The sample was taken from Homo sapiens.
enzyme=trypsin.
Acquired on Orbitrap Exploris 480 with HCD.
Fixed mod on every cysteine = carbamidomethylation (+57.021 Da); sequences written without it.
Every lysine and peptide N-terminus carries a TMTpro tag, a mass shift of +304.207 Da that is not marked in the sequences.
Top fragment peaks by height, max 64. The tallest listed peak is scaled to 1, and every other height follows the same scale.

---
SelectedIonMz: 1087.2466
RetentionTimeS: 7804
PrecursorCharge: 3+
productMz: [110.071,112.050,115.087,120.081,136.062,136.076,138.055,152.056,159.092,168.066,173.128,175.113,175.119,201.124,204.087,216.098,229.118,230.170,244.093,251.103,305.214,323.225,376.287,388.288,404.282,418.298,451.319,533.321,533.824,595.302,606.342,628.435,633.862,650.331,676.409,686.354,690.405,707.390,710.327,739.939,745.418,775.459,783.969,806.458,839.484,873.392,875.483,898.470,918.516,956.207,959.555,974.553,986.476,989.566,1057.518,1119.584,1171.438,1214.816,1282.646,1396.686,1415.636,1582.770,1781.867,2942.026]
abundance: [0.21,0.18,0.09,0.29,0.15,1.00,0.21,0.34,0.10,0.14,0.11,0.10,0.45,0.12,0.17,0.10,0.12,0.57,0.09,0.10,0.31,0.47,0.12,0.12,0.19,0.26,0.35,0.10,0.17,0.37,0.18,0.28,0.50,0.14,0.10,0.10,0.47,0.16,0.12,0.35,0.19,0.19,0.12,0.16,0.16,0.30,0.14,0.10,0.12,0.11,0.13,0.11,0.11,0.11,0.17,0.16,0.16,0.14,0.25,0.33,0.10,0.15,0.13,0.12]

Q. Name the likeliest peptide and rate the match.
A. VDKDAELVAQWNYCTLSQEILR - 0.99

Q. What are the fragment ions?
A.
mz,ion
175.119,y1
745.418,y6
959.555,y8
1119.584,y9
1282.646,y10
1396.686,y11
1582.770,y12
1781.867,y14
404.282,b1
533.824,b4++
633.862,b6++
690.405,b7++
739.939,b8++
775.459,b9++
839.484,b10++
376.287,a1
136.076,immonium Y
159.092,immonium W
305.214,cleaved tag

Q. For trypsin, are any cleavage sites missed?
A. n = 1; after K3.